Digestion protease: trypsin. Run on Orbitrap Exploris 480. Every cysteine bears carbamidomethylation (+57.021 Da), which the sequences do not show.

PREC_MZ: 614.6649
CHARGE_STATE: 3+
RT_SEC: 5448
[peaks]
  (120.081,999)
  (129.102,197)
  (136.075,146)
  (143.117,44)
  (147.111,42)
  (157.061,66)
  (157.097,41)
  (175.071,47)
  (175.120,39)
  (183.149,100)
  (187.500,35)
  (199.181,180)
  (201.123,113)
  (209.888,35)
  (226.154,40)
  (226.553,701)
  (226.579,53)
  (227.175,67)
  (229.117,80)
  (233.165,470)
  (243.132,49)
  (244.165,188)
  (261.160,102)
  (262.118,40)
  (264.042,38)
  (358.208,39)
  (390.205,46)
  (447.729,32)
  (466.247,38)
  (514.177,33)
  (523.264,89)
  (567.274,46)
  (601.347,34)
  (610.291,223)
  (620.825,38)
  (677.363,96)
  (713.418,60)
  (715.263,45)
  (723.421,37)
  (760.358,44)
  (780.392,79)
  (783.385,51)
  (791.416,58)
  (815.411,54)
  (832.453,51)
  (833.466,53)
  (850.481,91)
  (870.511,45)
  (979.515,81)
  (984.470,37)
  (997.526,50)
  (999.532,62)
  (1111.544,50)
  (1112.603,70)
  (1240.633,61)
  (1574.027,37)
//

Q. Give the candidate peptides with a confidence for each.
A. FIEVLNEFHLEINPK, probability 99%

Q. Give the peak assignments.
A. 120.081 -> immonium F, 233.165 -> a2+, 129.102 -> y1-H2O+, 244.165 -> y2+, 201.123 -> int EV-CO, 261.160 -> b2+, 677.363 -> y11++, 850.481 -> y7+, 229.117 -> int EV, 1240.633 -> y10+, 713.418 -> y6+, 791.416 -> y13++, 1111.544 -> b9-H2O+, 243.132 -> int IE, 390.205 -> b3+, 147.111 -> y1+, 226.154 -> y2-H2O+, 358.208 -> y3+, 620.825 -> y10++

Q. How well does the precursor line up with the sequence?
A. +0.3 ppm, based on a calculated m/z of 614.6647.